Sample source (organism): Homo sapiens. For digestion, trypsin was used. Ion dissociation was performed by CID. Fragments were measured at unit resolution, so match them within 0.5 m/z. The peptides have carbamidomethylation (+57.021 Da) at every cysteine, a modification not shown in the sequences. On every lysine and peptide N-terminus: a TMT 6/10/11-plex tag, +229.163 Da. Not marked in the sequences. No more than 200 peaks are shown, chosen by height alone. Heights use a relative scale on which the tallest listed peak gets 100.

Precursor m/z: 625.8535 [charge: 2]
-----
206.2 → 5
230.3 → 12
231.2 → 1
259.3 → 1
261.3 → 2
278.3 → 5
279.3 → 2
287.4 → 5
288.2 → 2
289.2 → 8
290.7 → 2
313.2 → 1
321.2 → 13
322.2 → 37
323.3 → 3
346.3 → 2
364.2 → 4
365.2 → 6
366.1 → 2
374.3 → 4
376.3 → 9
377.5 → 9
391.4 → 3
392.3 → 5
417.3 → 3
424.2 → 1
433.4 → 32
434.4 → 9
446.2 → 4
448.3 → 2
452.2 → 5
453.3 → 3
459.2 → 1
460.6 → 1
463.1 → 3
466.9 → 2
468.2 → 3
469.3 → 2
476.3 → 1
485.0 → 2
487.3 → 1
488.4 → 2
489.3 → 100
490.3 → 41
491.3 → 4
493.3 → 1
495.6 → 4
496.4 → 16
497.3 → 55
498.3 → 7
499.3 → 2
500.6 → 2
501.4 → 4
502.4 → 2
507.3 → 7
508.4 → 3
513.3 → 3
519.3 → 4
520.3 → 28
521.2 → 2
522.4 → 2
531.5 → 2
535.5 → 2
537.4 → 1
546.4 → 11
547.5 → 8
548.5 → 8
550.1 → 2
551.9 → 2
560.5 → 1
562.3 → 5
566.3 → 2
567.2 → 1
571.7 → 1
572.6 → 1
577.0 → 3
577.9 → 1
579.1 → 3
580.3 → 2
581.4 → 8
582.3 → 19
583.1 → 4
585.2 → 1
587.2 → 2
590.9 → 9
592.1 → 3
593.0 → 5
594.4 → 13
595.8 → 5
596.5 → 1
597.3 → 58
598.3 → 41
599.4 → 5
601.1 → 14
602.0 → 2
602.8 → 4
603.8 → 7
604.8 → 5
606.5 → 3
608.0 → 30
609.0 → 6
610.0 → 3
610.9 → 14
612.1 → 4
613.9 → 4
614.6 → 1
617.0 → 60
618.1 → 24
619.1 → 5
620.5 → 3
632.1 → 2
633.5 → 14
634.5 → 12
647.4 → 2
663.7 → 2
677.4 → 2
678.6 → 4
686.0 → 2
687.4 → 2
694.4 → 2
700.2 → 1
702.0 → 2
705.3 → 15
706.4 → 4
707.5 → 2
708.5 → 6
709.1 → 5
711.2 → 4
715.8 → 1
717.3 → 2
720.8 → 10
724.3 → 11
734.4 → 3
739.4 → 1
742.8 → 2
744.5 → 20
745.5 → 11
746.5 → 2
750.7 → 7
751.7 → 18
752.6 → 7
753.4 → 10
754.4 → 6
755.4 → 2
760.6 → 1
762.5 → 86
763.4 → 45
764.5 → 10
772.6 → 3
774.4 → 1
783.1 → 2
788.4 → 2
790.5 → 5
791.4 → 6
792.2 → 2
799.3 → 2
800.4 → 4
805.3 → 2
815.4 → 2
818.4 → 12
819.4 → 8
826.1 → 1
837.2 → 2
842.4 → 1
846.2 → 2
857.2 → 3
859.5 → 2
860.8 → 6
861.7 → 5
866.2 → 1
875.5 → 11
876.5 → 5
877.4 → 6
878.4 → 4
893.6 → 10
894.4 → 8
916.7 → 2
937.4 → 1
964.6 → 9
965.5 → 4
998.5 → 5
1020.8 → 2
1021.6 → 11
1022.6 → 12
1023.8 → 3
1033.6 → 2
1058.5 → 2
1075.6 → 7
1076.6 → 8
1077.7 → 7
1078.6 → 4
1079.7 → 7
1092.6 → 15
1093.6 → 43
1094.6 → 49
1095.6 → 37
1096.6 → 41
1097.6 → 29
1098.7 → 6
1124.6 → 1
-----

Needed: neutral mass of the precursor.
It is 1249.692 Da, since (m/z − 1.00728) × 2 gives that value.

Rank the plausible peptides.
GSDESIGK
How sure: firm, 99%
Competing matches: none

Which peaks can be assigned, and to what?
489.3	b3
762.5	y5
617.0	p-H2O 2+
763.4	y5 isotope
490.3	b3 isotope
433.4	y2
744.5	y5-H2O
705.3	b5
633.5	y4
818.4	b6
875.5	b7
546.4	y3
434.4	y2 isotope
376.3	y1
964.6	y7
819.4	b6 isotope
877.4	y6
876.5	b7 isotope
706.4	b5 isotope
965.5	y7 isotope
800.4	b6-H2O
878.4	y6 isotope
346.3	a2
859.5	y6-H2O
687.4	b5-H2O

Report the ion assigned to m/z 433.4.
The ion at m/z 433.4 is y2, corresponding to the last 2 residues (GK), charge 1+.

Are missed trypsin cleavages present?
None were missed.

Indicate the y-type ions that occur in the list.
y1, y2, y3, y4, y5, y6 and y7.

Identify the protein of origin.
Protein NEDD1 (NEDD1, Q8NHV4), residues 422 to 429.